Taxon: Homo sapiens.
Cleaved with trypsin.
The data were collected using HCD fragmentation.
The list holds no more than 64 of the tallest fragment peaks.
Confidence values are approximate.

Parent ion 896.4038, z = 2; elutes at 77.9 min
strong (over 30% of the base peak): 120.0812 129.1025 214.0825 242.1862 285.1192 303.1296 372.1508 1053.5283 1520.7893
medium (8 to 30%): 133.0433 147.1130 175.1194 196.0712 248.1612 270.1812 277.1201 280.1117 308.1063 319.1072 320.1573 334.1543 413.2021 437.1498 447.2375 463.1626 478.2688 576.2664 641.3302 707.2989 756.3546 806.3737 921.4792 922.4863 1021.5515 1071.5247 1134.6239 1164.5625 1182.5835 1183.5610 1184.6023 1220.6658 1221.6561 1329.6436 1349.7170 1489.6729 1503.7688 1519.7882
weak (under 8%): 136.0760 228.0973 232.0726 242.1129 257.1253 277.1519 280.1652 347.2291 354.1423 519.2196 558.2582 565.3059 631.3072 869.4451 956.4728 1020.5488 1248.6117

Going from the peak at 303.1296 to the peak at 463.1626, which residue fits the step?
Between the peaks lies a gap of 160.0330, matching cysteine (C) with carbamidomethylation, for which the residue mass is 160.0306.

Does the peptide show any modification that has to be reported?
Yes, this peptide carries carbamylation on the N-terminus and carbamidomethylation on C4.

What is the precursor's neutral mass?
A neutral mass of 1790.793 Da follows from (m/z − 1.00728) × 2.

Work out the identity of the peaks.
* 147.11 = y1 +K
* 248.16 = y2 +T
* 347.23 = y3 +V
* 478.27 = y4 +M
* 641.33 = y5 +Y
* 756.35 = y6 +D
* 869.45 = y7 +L
* 956.47 = y8 +S
* 1053.53 = y9 +P
* 1182.58 = y10 +E
* 1329.64 = y11 +F
* 1489.67 = y12 +C[+57.0215]
* 303.13 = b3 +[+43.0058]-TSA
* 463.16 = b4 +C[+57.0215]
* 129.10 = y1-H2O
* 1164.56 = y10-H2O
* 214.08 = b2-H2O
* 285.12 = b3-H2O
* 319.11 = int(SAC[+57.0215])
* 413.20 = int(PSLD)
* 437.15 = int(C[+57.0215]FE)
* 576.27 = int(PSLDY)
* 120.08 = immonium F
* 133.04 = immonium C(cam)
* 136.08 = immonium Y

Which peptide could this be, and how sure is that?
{"[+43.0058]-TSAC[+57.0215]FEPSLDYMVTK": "very high"}

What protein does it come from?
Carbamoyl-phosphate synthase [ammonia], mitochondrial (CPS1, P31327), residues 758 to 772.

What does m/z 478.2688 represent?
That's y4 at m/z 478.2688, in other words the last 4 residues (MVTK), charge 1+.

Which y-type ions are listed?
y1, y2, y3, y4, y5, y6, y7, y8, y9, y10, y11 and y12.

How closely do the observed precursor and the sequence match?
+4.2 ppm, based on a calculated m/z of 896.4000.